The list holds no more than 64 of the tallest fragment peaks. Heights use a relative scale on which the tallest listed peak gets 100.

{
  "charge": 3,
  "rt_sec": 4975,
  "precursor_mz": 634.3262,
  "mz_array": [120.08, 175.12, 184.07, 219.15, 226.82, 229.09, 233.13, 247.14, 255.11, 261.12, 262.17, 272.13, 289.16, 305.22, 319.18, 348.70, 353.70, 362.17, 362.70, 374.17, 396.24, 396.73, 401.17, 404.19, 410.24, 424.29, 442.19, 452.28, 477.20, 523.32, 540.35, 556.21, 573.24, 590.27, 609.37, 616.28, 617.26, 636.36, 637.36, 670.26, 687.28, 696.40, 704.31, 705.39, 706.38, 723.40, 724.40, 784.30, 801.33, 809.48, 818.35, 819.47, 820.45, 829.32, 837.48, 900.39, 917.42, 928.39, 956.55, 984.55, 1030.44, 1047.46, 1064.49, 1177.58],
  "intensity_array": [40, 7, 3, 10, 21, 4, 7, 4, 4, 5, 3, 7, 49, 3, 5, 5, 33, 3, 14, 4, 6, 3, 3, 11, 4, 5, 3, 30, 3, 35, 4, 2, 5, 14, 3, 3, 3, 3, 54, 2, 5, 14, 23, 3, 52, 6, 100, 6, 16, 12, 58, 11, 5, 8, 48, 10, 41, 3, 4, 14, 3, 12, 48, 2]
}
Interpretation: (tmtpro)-FANSLFVNNWDNR
Assignment confidence: almost certain
Modifications: a TMTpro tag on the N-terminus; Formula: C80[13C]7H126N22[15N]2O24; Mass error: +0.8 ppm; Explained intensity: 82%; Bonds covered: 12 of 12; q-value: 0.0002; Observed mass: 1899.957 Da; Residues the ladder does not order: none
Identified fragments: 175.12: y1; 289.16: y2; 404.19: y3; 590.27: y4; 704.31: y5; 818.35: y6; 917.42: y7; 1064.49: y8; 1177.58: y9; 452.28: b1; 523.32: b2; 637.36: b3; 724.40: b4; 837.48: b5; 984.55: b6; 272.13: y2-NH3; 573.24: y4-NH3; 687.28: y5-NH3; 801.33: y6-NH3; 401.17: y6-NH3²⁺; 900.39: y7-NH3; 1047.46: y8-NH3; 706.38: b4-H2O; 819.47: b5-H2O; 820.45: b5-NH3; 424.29: a1; 609.37: a3; 696.40: a4; 809.48: a5; 956.55: a6; 219.15: internal-FV-CO; 229.09: internal-NN; 247.14: internal-FV; 120.08: Imm-F; 305.22: whole tag

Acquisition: The proteins underwent trypsin digestion. What were the spectra measured on? Orbitrap Fusion Lumos.